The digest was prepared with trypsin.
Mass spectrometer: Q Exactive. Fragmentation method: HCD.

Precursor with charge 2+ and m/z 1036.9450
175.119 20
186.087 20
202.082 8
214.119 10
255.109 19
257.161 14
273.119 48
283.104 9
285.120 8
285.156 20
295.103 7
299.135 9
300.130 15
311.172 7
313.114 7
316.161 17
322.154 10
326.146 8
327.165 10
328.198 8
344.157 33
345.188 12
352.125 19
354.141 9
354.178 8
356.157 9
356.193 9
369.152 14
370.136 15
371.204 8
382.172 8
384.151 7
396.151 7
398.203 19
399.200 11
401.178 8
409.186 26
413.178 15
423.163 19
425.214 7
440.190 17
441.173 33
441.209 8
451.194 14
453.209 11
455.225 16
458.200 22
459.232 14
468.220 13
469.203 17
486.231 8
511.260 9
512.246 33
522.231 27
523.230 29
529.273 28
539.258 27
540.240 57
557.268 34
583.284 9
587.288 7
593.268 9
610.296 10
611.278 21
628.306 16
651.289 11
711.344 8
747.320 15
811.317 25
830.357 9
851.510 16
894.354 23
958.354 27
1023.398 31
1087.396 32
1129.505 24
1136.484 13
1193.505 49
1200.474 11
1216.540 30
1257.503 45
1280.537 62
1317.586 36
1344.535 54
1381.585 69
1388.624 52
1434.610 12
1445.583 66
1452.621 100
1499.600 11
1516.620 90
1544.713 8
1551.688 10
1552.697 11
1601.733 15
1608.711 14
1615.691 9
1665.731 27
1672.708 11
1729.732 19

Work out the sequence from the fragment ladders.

The neutral mass of the precursor (m/z 1036.9450, 2+) is 2071.875 Da.

Starting from water plus a proton (19.018), the y series reads from the C-terminus:
y1 175.119: +156.101 = R
y2 322.154: +147.035 = M(+15.99)
y3 409.186: +87.032 = S
y4 523.230: +114.044 = N
y5 651.289: +128.059 = Q
y6 811.317: +160.028 = C(+57.02)
y7 958.354: +147.037 = M(+15.99)
y8 1087.396: +129.042 = E
y9 1200.474: +113.078 = L/I
y10 1257.503: +57.029 = G
y11 1344.535: +87.032 = S
y12 1445.583: +101.048 = T
y13 1516.620: +71.037 = A
y14 1615.691: +99.071 = V
y15 1672.708: +57.017 = G
y16 1729.732: +57.024 = G
Subtract the last y ion from the whole peptide (MH+): 343.15 = a gap (residues unknown)

b ladder, starting at 1.007 for a proton, read from the N-terminus:
b(n) 273.119: +272.112 = a gap (residues unknown)
b(n) 344.157: +71.038 = A
b(n) 401.178: +57.021 = G
b(n) 458.200: +57.022 = G
b(n) 557.268: +99.068 = V
b(n) 628.306: +71.038 = A

What the steps support is [272.112]AGGVATSGLEM(+15.99)C(+57.02)QNSM(+15.99)R; they leave the rest open. L is written for L/I.

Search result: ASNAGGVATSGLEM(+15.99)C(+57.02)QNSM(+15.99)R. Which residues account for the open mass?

ASN accounts for the 272.112 gap (calc. 272.112).
Whole peptide: calculated 2071.872 Da, measured 2071.875.

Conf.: 99%
Fragment ions: {"y(1) +R": 175.119, "y(2) +M(+15.99)": 322.154, "y(3) +S": 409.186, "y(4) +N": 523.230, "y(5) +Q": 651.289, "y(6) +C(+57.02)": 811.317, "y(7) +M(+15.99)": 958.354, "y(8) +E": 1087.396, "y(9) +L": 1200.474, "y(10) +G": 1257.503, "y(11) +S": 1344.535, "y(12) +T": 1445.583, "y(13) +A": 1516.620, "y(14) +V": 1615.691, "y(15) +G": 1672.708, "y(16) +G": 1729.732, "b(3) +ASN": 273.119, "b(4) +A": 344.157, "b(5) +G": 401.178, "b(6) +G": 458.200, "b(7) +V": 557.268, "b(8) +A": 628.306, "y(3)-CH4SO": 345.188, "y(4)-CH4SO": 459.232, "y(5)-CH4SO": 587.288, "y(6)-CH4SO": 747.320, "y(7)-CH4SO": 894.354, "y(8)-CH4SO": 1023.398, "y(9)-CH4SO": 1136.484, "y(10)-CH4SO": 1193.505, "y(11)-CH4SO": 1280.537, "y(12)-CH4SO": 1381.585, "y(13)-CH4SO": 1452.621, "y(13)-NH3": 1499.600, "y(14)-CH4SO": 1551.688, "y(15)-CH4SO": 1608.711, "y(16)-CH4SO": 1665.731, "b(3)-H2O": 255.109, "b(4)-H2O": 326.146, "b(5)-NH3": 384.151, "b(6)-H2O": 440.190, "b(6)-NH3": 441.173, "b(7)-H2O": 539.258, "b(7)-NH3": 540.240, "b(8)-H2O": 610.296, "b(8)-NH3": 611.278, "b(9)-H2O": 711.344, "a(4)": 316.161, "a(7)": 529.273, "NA internal": 186.087, "SN internal": 202.082, "GGV internal": 214.119, "AGGV internal": 285.156, "NAGG internal": 300.130, "y(14)-CH4SO iso1": 1552.697}